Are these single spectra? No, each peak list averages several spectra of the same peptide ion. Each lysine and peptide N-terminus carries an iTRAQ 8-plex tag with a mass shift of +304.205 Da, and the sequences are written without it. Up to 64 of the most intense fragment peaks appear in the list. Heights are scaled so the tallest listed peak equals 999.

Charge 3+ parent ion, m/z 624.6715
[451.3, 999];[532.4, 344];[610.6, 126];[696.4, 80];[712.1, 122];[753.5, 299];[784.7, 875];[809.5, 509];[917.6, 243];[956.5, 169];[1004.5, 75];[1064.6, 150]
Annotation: y1 (451.3), y5 (809.5), y6 (956.5), y8(2+) (610.6), b4 (753.5), b6(2+) (532.4)
Possible identities:
#1 IYATYFGGDEK | near certain, 99%
Mods: only the fixed ones; Molecular formula: C73[13C]14H130N18[15N]2O25; Cleavages seen: 5 of 10; Source protein: Alanine--tRNA ligase (ALATS, P36428); Residues: 187-197; Organism: Arabidopsis thaliana

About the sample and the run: Sample source (organism): Arabidopsis thaliana. Frag. method: CID. Fragment m/z values are accurate only to about 0.5.